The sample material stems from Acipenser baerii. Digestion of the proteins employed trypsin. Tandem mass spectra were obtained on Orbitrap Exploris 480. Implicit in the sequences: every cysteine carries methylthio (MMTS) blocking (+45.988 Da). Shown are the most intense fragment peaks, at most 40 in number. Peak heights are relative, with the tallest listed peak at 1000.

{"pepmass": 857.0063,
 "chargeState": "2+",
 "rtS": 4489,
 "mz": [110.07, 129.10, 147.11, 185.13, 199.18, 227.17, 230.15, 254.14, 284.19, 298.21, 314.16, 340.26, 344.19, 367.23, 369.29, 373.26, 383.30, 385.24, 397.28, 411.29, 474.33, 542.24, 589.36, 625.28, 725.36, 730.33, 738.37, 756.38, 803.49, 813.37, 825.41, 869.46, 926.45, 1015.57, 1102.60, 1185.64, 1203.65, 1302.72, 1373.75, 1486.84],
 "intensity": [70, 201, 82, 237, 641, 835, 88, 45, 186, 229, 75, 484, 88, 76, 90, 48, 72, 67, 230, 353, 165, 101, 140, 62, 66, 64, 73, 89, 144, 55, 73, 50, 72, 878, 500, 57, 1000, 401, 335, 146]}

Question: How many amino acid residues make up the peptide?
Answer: 16 residues in total.

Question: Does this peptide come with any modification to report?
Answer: Yes, the peptide bears deamidation on N9.

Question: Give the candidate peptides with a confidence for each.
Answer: IILAVTSPN[Deamidated]TIDTLIK
P(correct): 0.98

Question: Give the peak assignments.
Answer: 1203.65 y11, 1015.57 y9, 227.17 b2, 1102.60 y10, 340.26 b3, 1302.72 y12, 411.29 b4, 1373.75 y13, 185.13 int(LA), 397.28 int(ILAV), 298.21 int(ILA), 129.10 y1-18, 284.19 int(LAV), 474.33 y4, 1486.84 y14, 803.49 y7, 589.36 y5, 542.24 int(PN[Deamidated]TID), 147.11 y1, 383.30 a4, 385.24 int(LAVT), 1185.64 y11-18